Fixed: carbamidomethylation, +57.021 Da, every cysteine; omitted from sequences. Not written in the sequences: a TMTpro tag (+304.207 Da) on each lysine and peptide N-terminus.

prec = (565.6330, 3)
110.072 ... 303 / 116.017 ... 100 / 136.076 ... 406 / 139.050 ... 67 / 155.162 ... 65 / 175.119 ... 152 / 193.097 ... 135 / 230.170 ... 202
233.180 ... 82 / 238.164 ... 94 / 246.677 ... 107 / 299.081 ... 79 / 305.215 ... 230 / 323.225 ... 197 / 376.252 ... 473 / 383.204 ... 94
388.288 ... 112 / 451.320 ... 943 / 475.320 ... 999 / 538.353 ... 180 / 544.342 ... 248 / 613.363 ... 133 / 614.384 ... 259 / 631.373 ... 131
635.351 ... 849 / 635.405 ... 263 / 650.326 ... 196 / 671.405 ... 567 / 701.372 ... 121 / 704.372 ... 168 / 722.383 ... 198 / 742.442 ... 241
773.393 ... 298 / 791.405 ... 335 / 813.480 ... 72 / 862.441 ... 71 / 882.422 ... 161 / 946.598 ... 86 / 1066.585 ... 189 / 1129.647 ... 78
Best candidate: AVCSCAAGYK, probability 99%
Modifications: only the fixed ones
Elemental formula: C60[13C]14H121N15[15N]4O21S2
Share of listed intensity explained: 57%
Organism: Python bivittatus
Residues whose order the peaks leave open: none
Marked peaks: y1 451.320; y2 614.384; y3 671.405; y4 742.442; y5 813.480; b1 376.252; b2 475.320; b3 635.351; b4 722.383; b5 882.422; b4-H2O 704.372; imm. Y 136.076; tag ion 305.215

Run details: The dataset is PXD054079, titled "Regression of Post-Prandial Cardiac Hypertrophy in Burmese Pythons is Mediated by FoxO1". The material is from Python bivittatus. Experimental condition: material: heart ventricle tissue; mixed: pooled feeding timepoints (TMT multiplex). Proteins were proteolysed with trypsin. The experiment used Q Exactive HF-X as its mass spectrometer. Charge deconvolution was applied to those fragments whose charge was readable.